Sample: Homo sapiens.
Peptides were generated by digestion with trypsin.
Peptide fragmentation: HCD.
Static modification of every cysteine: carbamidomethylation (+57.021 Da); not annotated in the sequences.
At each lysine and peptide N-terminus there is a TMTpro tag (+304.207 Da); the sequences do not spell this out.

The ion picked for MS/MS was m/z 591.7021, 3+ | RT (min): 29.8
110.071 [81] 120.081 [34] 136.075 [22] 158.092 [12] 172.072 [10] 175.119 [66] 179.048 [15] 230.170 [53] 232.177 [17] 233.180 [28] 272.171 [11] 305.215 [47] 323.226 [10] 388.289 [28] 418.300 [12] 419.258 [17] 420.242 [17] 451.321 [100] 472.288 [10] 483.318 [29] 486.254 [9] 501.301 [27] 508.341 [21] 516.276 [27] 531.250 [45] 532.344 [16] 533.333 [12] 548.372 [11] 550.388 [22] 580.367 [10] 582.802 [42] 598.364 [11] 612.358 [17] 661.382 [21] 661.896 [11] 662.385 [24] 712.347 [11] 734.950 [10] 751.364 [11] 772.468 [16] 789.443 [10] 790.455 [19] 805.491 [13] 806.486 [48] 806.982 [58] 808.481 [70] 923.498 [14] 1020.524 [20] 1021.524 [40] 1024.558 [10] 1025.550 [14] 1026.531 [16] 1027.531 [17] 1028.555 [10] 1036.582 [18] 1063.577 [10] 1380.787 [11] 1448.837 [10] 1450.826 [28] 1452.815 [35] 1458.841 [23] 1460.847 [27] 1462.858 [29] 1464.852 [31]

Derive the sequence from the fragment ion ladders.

For precursor m/z 591.7021 and charge 3+: neutral mass 1772.084 Da.

y fragments, read from the C-terminus, starting with one water and one proton (19.018):
y1 451.321: +432.303 = K(+304.21)
y2 550.388: +99.067 = V
y4 808.481: +258.093 = perhaps E + E
y5 923.498: +115.017 = D
y6 1036.582: +113.084 = L/I
End of the y ladder to MH+: 736.51 = K(+304.21) with the terminal +304.21

Reading, N- to C-terminus: KLD[258.093 Da]VK (unresolved stretches are given as masses). Read L as L or I.

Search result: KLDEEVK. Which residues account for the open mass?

258.093 = EE (calculated 258.085)
Its calculated mass is 1772.087 Da, and the precursor gives 1772.084.

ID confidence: probable
Peak assignments: intact tag = 305.215; y1 = 451.321; b3 2+ = 483.318; y2 = 550.388; b5 2+ = 612.358; b6 2+ = 661.896; y4-H2O = 790.455; y4 = 808.481; y5 = 923.498; y6 = 1036.582